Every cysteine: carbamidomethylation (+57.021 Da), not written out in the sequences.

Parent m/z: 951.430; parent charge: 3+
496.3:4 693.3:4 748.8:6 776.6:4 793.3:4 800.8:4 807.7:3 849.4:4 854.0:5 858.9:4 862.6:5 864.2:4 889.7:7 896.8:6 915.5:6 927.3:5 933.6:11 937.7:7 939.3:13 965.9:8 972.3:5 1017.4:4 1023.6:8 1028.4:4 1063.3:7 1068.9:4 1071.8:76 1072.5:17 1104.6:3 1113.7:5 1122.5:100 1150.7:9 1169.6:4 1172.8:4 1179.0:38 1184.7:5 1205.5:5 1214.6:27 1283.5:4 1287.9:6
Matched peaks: 1122.5: y18++ | 1071.8: y17++ | 1179.0: y19++ | 1214.6: y20++ | 1023.6: y16++ | 965.9: y15++ | 858.9: b14++ | 496.3: b4+ | 693.3: b6-NH3+
Hits:
- YNFAITPDWNDYDTFVDMK[Label:13C(6)15N(2)]EHGR[Label:13C(6)15N(4)]	probable
Modifications: a heavy SILAC label on K19 and a heavy SILAC label on R23
Formula: C116[13C]12H176N26[15N]6O40S
Theoretical neutral mass: 2851.2667 Da
Bond coverage: 7 of 22
From protein: Probable quinol oxidase subunit 1 (qoxB, Q99V37)
Organism: Staphylococcus aureus
Residues the ladder does not order: Y1-F3, W9-T14, F15-R23

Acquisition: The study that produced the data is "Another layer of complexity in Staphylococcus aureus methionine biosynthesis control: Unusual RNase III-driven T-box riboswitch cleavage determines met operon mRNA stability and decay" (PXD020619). Organism of origin: Staphylococcus aureus subsp. aureus str. Newman. Recorded for this sample: strain: Newman; material: cells; medium: chemically defined medium without methionine; treatment: methionine addition after methionine deprivation; dose: 10 mM methionine. Protein cleavage by trypsin. Low-resolution MS/MS; allow 0.5 m/z on fragment masses.